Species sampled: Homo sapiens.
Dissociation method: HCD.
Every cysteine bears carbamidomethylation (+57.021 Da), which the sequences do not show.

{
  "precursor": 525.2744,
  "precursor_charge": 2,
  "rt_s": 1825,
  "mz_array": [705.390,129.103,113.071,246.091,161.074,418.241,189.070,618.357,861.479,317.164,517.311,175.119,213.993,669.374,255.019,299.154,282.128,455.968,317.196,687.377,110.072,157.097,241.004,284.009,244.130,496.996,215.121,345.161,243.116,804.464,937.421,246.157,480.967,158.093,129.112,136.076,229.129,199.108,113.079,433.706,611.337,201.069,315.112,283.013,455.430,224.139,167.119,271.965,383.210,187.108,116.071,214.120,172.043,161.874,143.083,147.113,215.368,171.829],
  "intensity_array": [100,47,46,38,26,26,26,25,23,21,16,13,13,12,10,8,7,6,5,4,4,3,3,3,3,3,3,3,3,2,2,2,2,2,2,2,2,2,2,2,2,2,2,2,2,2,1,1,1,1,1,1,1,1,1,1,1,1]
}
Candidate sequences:
1. GMGVSTVTAAR (secure)
Molecular formula: C42H76N14O15S | Intensity explained: 71% | Bonds covered: 9 of 10 | Neutral mass: 1048.534 Da | Order taken from the database: G1-M2
Peak annotations: 175.119 -> y1 +R; 246.157 -> y2 +A; 317.196 -> y3 +A; 418.241 -> y4 +T; 517.311 -> y5 +V; 618.357 -> y6 +T; 705.390 -> y7 +S; 804.464 -> y8 +V; 861.479 -> y9 +G; 189.070 -> b2 +GM; 246.091 -> b3 +G; 345.161 -> b4 +V; 158.093 -> y1-NH3; 229.129 -> y2-NH3; 687.377 -> y7-H2O; 161.074 -> a2; 317.164 -> a4; 129.103 -> internal GV-CO; 143.083 -> internal AA; 157.097 -> internal GV; 187.108 -> internal VS; 244.130 -> internal GVS